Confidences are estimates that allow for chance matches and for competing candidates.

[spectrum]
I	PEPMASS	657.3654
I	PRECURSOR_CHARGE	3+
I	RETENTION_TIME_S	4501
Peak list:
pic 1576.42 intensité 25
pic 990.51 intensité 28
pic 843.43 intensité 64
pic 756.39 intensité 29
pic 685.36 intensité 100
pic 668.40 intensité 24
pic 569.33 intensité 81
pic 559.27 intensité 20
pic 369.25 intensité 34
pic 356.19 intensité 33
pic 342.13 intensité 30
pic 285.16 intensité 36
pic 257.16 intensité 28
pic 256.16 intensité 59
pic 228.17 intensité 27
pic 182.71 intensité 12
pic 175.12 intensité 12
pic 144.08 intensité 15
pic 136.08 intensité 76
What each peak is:
- 175.12: y1
- 228.17: a2
- 256.16: b2
- 257.16: y2-NH3
- 285.16: internal NAV
- 369.25: b3
- 569.33: b5
- 668.40: b6
- 685.36: y6
- 756.39: y7
- 843.43: y8
- 990.51: y9
Assignment: (+57.02)-VVLAEVIQAFSAPENAVR [moderate]
Neutral mass: 1969.074 Da

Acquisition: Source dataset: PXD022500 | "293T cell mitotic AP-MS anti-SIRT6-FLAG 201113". Sample origin: Homo sapiens. Sample conditions: strain: HEK293T; material: cells; treatment: paclitaxel (mitotic arrest); time: mitosis; medium: DMEM with 10% fetal bovine serum; extract: anti-FLAG immunoprecipitation, in-gel digest. The proteins underwent trypsin digestion. Instrument = Q Exactive HF; fragmentation = HCD.